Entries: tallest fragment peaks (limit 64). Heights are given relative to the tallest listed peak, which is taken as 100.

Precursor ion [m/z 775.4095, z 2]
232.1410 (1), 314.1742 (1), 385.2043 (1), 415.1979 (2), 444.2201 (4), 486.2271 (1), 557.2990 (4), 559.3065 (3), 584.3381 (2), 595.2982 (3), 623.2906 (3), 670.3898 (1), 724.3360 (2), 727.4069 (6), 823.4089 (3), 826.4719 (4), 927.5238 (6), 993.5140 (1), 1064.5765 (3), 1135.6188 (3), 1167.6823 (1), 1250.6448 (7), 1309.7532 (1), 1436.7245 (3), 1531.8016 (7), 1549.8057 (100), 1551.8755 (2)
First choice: IWDAHTVGILPDGR - 99%
PTMs: none; Molecular formula: C70H108N20O20; Monoisotopic mass: 1548.8049 Da; Error: -0.3 ppm; Intensity explained: 91%; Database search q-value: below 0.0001; Protein: 3-isopropylmalate dehydratase large subunit (leuC, B2UPW8); Location: 9-22; Species: Akkermansia muciniphila; Stretches of unproven order: P11-D12, G13-R14
Fragment matches: y2 +GR (232.14), y4 +PD (444.22), y5 +L (557.30), y6 +I (670.39), y7 +G (727.41), y8 +V (826.47), y9 +T (927.52), y10 +H (1064.58), y11 +A (1135.62), y12 +D (1250.64), y13 +W (1436.72), b3 +IWD (415.20), b4 +A (486.23), b5 +H (623.29), b6 +T (724.34), b7 +V (823.41), b9 +GI (993.51), y11-18(2+) (559.31), a5 (595.30), precursor (1549.81)

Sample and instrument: Species: Akkermansia muciniphila ATCC BAA-835. Experimental condition: strain: ATCC BAA-835; treatment: monoculture; medium: BHI base medium; material: cell pellet; time: 24 h. Enzyme: trypsin. The instrument used was timsTOF Pro.